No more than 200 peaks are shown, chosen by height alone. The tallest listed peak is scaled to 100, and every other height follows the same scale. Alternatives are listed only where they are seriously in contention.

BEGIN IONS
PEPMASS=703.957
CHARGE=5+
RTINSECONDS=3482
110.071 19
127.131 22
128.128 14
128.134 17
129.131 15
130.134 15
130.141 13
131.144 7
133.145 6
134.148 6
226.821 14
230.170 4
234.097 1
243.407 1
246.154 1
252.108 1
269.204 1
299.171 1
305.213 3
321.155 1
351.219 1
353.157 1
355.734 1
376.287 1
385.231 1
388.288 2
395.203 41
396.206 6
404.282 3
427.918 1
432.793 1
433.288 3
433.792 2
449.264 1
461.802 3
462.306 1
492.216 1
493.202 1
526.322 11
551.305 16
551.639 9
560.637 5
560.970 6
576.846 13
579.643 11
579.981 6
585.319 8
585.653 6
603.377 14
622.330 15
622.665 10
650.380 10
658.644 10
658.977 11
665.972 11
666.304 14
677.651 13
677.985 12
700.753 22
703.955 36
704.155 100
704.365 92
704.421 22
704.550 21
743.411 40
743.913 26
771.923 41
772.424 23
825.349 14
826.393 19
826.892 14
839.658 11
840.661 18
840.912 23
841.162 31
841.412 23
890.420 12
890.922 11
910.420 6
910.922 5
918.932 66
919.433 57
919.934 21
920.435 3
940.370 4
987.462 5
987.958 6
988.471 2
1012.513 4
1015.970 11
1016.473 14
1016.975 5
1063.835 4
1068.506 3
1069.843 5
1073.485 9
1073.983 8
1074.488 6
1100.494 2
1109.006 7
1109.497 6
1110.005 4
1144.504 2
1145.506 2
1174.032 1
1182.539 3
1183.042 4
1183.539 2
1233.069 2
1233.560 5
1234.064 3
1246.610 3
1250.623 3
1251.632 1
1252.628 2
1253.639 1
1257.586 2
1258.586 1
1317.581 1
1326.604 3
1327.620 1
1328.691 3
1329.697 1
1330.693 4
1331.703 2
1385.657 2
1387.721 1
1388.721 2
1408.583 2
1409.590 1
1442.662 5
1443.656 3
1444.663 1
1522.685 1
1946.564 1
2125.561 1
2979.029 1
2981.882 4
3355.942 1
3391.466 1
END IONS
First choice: [TMTpro]-QK[TMTpro]GETFADGHGQLLNTNRDWEDGYR
Conf.: firm, 99%
Could also be: -
Formula: C140[13C]14H233N41[15N]4O49
Calculated monoisotopic mass: 3514.7475 Da
Intensity explained: 67%
Cleavages seen: 14 of 24
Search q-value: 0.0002
Order taken from the database: Q1-K2, L13-R18, W20-D22, G23-R25
Fragment assignments: 110.071 immonium H; 127.131 tag reporter; 128.128 tag reporter; 128.134 tag reporter; 129.131 tag reporter; 130.134 tag reporter; 130.141 tag reporter; 131.144 tag reporter; 133.145 tag reporter; 134.148 tag reporter; 252.108 int. GHG; 299.171 int. GQL; 305.213 whole tag; 321.155 y2-NH3+; 395.203 y3+; 396.206 y3+ 13C; 433.288 b2++; 433.792 b2++ 13C; 461.802 b3++; 462.306 b3++ 13C; 492.216 y4-H2O+; 493.202 y4-NH3+; 526.322 b4++; 560.637 b10+++; 560.970 b10+++ 13C; 576.846 b5++; 579.643 b11+++; 579.981 b11+++ 13C; 622.330 b12+++; 622.665 b12+++ 13C; 650.380 b6++; 658.644 y16+++; 658.977 y16+++ 13C; 677.651 y17+++; 677.985 y17+++ 13C; 703.955 precursor^5; 704.155 precursor^5 13C; 743.411 b8++; 743.913 b8++ 13C; 771.923 b9++; 772.424 b9++ 13C; 825.349 y6+; 826.393 y13++; 826.892 y13++ 13C; 890.420 y14++; 890.922 y14++ 13C; 910.420 y15-NH3++; 910.922 y15-NH3++ 13C; 918.932 y15++; 919.433 y15++ 13C; 919.934 y15++ 13C2; 920.435 y15++ 13C3; 940.370 y7+; 987.462 y16++; 987.958 y16++ 13C; 1015.970 y17++; 1016.473 y17++ 13C; 1016.975 y17++ 13C2; 1073.485 y18++; 1073.983 y18++ 13C; 1074.488 y18++ 13C2; 1100.494 y19-NH3++; 1109.006 y19++; 1174.032 y20-NH3++; 1182.539 y20++; 1183.042 y20++ 13C; 1183.539 y20++ 13C2; 1233.069 y21++; 1233.560 y21++ 13C; 1234.064 y21++ 13C2; 1317.581 y23-NH3++; 1408.583 y11-NH3+; 1409.590 y11-NH3+ 13C

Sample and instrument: Cleavage enzyme: trypsin. Instrument for these spectra: Orbitrap Fusion Lumos.